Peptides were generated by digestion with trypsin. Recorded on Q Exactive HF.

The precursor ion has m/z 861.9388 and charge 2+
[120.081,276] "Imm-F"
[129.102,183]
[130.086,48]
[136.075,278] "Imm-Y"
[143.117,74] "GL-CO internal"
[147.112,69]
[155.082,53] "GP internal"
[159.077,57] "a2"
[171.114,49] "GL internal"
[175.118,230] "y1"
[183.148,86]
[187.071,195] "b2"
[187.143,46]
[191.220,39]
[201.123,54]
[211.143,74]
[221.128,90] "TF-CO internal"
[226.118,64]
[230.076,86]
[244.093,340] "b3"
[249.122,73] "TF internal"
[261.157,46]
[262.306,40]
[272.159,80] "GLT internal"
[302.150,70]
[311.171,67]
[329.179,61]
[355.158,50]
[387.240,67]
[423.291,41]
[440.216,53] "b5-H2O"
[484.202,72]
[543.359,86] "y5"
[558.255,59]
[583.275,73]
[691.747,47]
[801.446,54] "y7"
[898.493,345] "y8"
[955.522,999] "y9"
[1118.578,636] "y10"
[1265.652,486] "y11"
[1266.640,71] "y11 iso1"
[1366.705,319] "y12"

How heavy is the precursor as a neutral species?
From (m/z − 1.00728) × 2 we get 1721.863 Da.

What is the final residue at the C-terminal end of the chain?
R, that is, arginine.

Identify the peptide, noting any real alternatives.
GEGLTFYGPEEALIAR, 99%

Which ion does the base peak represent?
That's y9 at m/z 955.522, in other words the last 9 residues (GPEEALIAR), charge 1+.